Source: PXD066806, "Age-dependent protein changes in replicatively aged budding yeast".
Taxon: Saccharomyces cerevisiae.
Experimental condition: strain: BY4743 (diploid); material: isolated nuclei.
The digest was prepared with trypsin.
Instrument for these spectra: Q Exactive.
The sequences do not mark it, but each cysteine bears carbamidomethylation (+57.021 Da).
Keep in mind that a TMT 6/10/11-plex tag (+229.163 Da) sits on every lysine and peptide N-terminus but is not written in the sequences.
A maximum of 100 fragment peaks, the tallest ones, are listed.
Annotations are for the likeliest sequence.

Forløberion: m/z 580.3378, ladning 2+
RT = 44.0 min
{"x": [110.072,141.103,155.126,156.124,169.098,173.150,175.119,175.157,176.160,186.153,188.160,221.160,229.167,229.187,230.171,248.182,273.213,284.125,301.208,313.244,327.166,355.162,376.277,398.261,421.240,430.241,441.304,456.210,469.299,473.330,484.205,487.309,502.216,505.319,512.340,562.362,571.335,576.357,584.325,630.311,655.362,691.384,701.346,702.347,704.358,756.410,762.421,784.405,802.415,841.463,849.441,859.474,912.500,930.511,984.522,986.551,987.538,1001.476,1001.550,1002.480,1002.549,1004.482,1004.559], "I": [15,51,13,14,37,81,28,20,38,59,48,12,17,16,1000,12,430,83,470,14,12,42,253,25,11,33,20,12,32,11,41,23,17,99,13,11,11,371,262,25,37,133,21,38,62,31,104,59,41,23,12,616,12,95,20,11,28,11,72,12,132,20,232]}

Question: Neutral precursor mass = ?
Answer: It comes to 1158.661 Da, via (m/z − 1.00728) × 2.

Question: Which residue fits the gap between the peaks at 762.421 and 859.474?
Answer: The match is proline (P): gap 97.053, residue mass 97.053.

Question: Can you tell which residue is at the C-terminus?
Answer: That is lysine (K).

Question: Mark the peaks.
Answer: 141.103 PA-CO internal; 169.098 PA internal; 230.171 intact tag; 273.213 a1; 284.125 PAD internal; 301.208 b1; 355.162 PADA internal; 376.277 y1; 398.261 b2; 421.240 y6-H2O++; 430.241 y6++; 441.304 a3; 469.299 b3; 484.205 PADAE internal; 487.309 y2-H2O; 505.319 y2; 571.335 parent-H2O++; 576.357 y3; 584.325 b4; 655.362 b5; 691.384 y4; 756.410 a6; 762.421 y5; 784.405 b6; 841.463 y6-H2O; 859.474 y6

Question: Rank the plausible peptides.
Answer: APADAEK
Confidence: firm

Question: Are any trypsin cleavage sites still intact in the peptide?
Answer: The peptide contains none.